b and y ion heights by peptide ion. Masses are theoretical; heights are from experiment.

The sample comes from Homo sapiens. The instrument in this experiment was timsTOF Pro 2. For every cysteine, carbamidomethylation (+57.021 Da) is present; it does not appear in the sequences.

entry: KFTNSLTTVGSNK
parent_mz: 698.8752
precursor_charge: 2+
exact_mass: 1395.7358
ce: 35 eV
mz: [276.17, 348.19, 405.21, 504.28, 605.33, 691.38, 706.37, 792.43, 819.46, 906.49, 992.54, 1020.53, 1121.58, 1268.65]
RelativeIntensity: [63, 40, 30, 72, 66, 52, 64, 33, 100, 71, 70, 27, 49, 31]
ann: ["b2", "y3", "y4", "y5", "y6", "b6", "y7", "b7", "y8", "y9", "b9", "y10", "y11", "y12"]

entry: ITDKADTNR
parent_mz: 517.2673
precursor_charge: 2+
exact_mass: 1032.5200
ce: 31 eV
mz: [390.21, 505.24, 576.27, 644.33, 704.37, 819.40, 920.44]
RelativeIntensity: [53, 15, 100, 6, 31, 29, 33]
ann: ["y3", "y4", "y5", "b6", "y6", "y7", "y8"]

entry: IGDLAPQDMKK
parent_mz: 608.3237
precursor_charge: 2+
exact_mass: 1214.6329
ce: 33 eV
mz: [286.14, 746.39, 817.42, 1045.53, 1102.56]
RelativeIntensity: [56, 76, 100, 20, 16]
ann: ["b3", "y6", "y7", "y9", "y10"]

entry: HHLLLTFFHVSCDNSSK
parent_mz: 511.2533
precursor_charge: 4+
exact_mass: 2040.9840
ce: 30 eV
mz: [234.14, 251.15, 275.13, 388.21, 435.22, 501.29, 517.22, 550.25, 590.76, 623.35, 715.42, 797.31, 804.39, 896.38, 1033.44]
RelativeIntensity: [87, 28, 54, 89, 99, 100, 43, 29, 67, 53, 45, 33, 31, 27, 11]
ann: ["y2", "b4^2+", "b2", "b3", "y4", "b4", "y9^2+", "y5", "y10^2+", "b10^2+", "b6", "y7", "b13^2+", "y8", "y9"]

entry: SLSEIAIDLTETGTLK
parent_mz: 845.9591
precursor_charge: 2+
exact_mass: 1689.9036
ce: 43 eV
mz: [288.16, 417.20, 418.27, 519.31, 530.28, 601.32, 648.36, 714.40, 749.40, 862.49, 977.51, 1090.60, 1161.64, 1273.65, 1274.72, 1403.76]
RelativeIntensity: [100, 79, 94, 88, 15, 45, 34, 15, 51, 15, 16, 33, 76, 16, 70, 48]
ann: ["b3", "b4", "y4", "y5", "b5", "b6", "y6", "b7", "y7", "y8", "y9", "y10", "y11", "b12", "y12", "y13"]

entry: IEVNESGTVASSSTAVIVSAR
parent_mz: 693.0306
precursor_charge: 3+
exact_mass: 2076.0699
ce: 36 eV
mz: [243.13, 333.19, 432.26, 545.34, 585.29, 644.41, 672.32, 715.45, 816.49, 903.53, 929.46, 990.56, 1077.59, 1148.63, 1247.70, 1405.76]
RelativeIntensity: [24, 99, 93, 53, 11, 74, 35, 100, 45, 99, 36, 25, 45, 41, 25, 11]
ann: ["b2", "y3", "y4", "y5", "b5", "y6", "b6", "y7", "y8", "y9", "b9", "y10", "y11", "y12", "y13", "y15"]

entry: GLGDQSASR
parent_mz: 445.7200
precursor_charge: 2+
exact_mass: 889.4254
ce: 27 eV
mz: [333.19, 420.22, 548.28, 663.31, 720.33]
RelativeIntensity: [23, 25, 48, 47, 100]
ann: ["y3", "y4", "y5", "y6", "y7"]